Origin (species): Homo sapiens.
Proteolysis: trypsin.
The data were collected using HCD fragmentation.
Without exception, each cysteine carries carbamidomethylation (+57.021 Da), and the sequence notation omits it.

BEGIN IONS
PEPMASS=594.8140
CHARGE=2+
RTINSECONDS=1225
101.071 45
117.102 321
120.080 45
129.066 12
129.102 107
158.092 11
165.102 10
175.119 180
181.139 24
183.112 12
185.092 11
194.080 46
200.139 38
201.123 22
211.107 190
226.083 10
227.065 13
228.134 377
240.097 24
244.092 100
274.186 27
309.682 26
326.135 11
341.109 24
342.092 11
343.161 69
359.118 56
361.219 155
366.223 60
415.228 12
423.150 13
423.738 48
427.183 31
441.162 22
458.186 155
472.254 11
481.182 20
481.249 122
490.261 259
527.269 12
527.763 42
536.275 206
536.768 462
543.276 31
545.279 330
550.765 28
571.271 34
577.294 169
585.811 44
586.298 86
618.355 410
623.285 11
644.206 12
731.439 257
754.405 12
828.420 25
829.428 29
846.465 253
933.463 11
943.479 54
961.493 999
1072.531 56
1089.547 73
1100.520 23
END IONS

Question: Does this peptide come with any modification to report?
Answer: Modifications to report: none.

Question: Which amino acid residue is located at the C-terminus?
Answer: Arginine, written R.

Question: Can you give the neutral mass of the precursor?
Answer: The neutral mass is 1187.613 Da, from (m/z − 1.00728) × 2.

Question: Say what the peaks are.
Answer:
175.12,y1 +R
274.19,y2 +V
361.22,y3 +S
490.26,y4 +E
618.36,y5 +K
309.68,y5^2+
731.44,y6 +I
366.22,y6^2+
846.47,y7 +D
423.74,y7^2+
961.49,y8 +D
481.25,y8^2+
1089.55,y9 +Q
545.28,y9^2+
228.13,b2 +VQ
343.16,b3 +D
458.19,b4 +D
571.27,b5 +I
158.09,y1-NH3
472.25,y4-H2O
415.23,y7-NH3^2+
943.48,y8-H2O
1072.53,y9-NH3
536.28,y9-H2O^2+
536.77,y9-NH3^2+
211.11,b2-NH3
326.14,b3-NH3
441.16,b4-NH3
200.14,a2
543.28,a5
585.81,parent-H2O^2+
586.30,parent-NH3^2+
244.09,int QD
359.12,int QDD
101.07,imm Q

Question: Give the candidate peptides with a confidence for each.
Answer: VQDDIKESVR
Certainty: 99%